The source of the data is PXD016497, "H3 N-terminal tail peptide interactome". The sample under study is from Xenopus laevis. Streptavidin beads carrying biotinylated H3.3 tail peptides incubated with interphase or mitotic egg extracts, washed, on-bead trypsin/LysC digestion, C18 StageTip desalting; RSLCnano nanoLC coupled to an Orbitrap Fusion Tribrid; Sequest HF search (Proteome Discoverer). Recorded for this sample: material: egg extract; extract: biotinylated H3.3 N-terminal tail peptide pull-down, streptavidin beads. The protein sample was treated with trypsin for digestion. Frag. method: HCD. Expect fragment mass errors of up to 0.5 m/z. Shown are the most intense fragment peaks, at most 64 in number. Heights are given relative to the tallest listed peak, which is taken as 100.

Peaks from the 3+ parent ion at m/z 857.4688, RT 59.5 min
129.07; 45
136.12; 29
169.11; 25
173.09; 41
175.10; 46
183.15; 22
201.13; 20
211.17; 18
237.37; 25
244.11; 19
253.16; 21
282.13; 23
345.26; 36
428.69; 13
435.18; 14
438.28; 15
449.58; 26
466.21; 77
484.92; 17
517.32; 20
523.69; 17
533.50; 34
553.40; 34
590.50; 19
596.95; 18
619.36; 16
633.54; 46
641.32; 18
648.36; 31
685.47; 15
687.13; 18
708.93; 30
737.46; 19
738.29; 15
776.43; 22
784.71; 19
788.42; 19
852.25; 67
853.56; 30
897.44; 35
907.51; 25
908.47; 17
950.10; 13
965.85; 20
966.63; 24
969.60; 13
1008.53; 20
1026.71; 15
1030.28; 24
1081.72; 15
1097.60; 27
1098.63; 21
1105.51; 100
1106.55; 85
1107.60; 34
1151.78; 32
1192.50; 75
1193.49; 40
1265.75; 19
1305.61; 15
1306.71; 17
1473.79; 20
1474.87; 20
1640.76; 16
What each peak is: 1105.51 [y10] | 1192.50 [y11] | 633.54 [b12²⁺] | 175.10 [y1] | 173.09 [a2] | 1193.49 [y11 iso1] | 553.40 [y10²⁺] | 648.36 [y6] | 1097.60 [b10] | 907.51 [y8] | 183.15 [b2-H2O] | 776.43 [y7] | 1098.63 [b10 iso1] | 201.13 [b2] | 1008.53 [y9] | 517.32 [y5] | 1474.87 [y14 iso1] | 1473.79 [y14] | 737.46 [y14²⁺] | 788.42 [b7] | 1265.75 [b12] | 596.95 [y11²⁺] | 908.47 [y8 iso1] | 1305.61 [y12] | 685.47 [b19³⁺]
Ranked matches: {"SLPPHQKVPLPALSPTMQMGTIAR": "confident"}
Modified residues: none
Formula: C114H192N32O31S2
Monoisotopic mass: 2569.3873 Da
Explained intensity: 42%
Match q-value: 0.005
Measured neutral mass: 2569.385 Da
Cleavage: one end was not made by the enzyme
Order taken from the database: S1-L2, P3-K7, V8-L10, P11-A12, G20-A23